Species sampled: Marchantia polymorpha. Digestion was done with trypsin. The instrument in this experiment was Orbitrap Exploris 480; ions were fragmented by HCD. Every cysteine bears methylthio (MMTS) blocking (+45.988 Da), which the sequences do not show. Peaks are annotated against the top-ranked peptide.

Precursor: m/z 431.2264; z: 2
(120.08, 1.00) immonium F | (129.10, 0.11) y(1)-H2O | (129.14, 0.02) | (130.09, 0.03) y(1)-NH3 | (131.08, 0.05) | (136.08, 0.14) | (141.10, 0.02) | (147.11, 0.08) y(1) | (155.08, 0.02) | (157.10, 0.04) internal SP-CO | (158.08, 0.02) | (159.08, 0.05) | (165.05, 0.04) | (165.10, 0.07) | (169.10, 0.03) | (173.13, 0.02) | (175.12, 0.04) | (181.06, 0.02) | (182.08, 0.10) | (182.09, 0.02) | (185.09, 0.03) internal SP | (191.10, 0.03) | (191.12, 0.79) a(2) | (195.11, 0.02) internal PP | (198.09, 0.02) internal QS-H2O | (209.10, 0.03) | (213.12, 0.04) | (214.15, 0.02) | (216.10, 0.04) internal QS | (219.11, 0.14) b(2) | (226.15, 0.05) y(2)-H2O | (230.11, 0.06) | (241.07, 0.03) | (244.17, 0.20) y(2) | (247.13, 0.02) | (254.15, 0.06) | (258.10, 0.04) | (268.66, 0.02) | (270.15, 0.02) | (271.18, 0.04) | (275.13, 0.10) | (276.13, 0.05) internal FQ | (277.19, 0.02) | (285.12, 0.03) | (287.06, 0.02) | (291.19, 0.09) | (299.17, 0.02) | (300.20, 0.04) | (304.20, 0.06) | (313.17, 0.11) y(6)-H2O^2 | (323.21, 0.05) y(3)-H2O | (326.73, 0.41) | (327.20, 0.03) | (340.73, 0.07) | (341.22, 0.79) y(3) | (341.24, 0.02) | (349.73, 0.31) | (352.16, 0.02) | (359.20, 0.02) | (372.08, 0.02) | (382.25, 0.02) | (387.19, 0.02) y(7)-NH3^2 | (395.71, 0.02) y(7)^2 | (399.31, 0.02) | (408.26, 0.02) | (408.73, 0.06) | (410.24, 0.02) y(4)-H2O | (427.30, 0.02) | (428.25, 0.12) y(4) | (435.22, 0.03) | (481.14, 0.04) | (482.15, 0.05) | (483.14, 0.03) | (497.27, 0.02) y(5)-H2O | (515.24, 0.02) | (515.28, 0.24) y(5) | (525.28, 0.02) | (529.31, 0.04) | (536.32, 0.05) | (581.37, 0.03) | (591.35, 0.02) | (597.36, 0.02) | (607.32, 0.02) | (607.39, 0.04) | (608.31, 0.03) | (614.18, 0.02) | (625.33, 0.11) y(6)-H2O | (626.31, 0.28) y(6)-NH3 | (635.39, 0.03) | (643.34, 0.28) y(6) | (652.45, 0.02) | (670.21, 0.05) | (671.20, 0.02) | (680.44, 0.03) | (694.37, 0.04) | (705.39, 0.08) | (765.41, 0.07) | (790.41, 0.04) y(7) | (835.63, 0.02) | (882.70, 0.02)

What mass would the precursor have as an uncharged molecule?
A neutral mass of 860.438 Da follows from (m/z − 1.00728) × 2.

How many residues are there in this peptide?
8 residues.

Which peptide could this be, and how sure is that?
- AFQSSPPK: high

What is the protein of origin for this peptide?
LysM domain-containing protein (AXG93_4448s1050, A0A176VD03), residues 1233 to 1240.